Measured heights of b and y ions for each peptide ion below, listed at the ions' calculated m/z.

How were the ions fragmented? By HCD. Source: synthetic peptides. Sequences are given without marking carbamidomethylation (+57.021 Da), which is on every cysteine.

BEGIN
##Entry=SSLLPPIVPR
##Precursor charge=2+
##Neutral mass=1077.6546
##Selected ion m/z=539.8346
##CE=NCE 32
mass/charge,int,Annotation
175.071,3,b2
175.119,2,y1
272.172,3,y2
288.155,18,b3
291.192,9,y5++
339.719,40,y6++
371.240,2,y3
401.239,3,b4
484.324,2,y4
581.377,16,y5
678.430,100,y6
791.514,8,y7
904.598,1,y8
END

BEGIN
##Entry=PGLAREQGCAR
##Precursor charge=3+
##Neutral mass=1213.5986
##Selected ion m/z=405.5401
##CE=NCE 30
mass/charge,int,Annotation
155.081,4,b2
175.119,3,y1
246.156,1,y2
248.156,1,b5++
268.166,1,b3
312.677,1,b6++
339.203,1,b4
376.706,1,b7++
406.187,1,y3
438.709,1,y7++
463.208,3,y4
474.227,9,y8++
530.769,15,y9++
559.280,100,y10++
591.267,2,y5
624.346,1,b6
720.309,3,y6
END

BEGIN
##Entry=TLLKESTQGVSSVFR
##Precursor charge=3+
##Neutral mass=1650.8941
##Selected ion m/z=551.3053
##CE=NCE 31
mass/charge,int,Annotation
175.119,14,y1
215.139,32,b2
298.164,3,y5++
322.187,8,y2
328.223,4,b3
376.208,3,y7++
421.256,11,y3
508.288,20,y4
595.320,100,y5
662.846,10,y12++
694.388,12,y6
719.388,40,y13++
751.410,47,y7
773.440,6,b7
879.468,6,y8
958.520,19,b9
1196.591,5,y11
END

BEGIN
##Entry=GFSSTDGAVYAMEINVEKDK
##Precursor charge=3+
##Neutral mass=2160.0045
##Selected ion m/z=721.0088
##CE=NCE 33
mass/charge,int,Annotation
147.113,57,y1
205.097,75,b2
292.129,20,b3
519.277,37,y4
670.332,42,y11++
732.389,62,y6
783.895,36,y14++
845.473,51,y7
935.449,13,y17++
950.443,12,b18++
974.515,49,y8
1105.556,74,y9
1176.593,70,y10
1339.656,100,y11
1438.725,18,y12
END

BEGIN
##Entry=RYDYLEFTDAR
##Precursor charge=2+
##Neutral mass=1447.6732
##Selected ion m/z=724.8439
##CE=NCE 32
mass/charge,int,Annotation
175.119,9,y1
246.156,100,y2
320.172,2,b2
356.177,1,b5++
361.183,1,y3
420.698,1,b6++
435.199,22,b3
462.231,1,y4
494.232,1,b7++
544.756,1,b8++
598.262,2,b4
609.299,5,y5
711.346,3,b5
738.342,2,y6
840.389,9,b6
851.426,2,y7
987.457,2,b7
1014.489,10,y8
1088.505,1,b8
1129.516,2,y9
1203.532,34,b9
1274.569,1,b10
1292.579,3,y10
END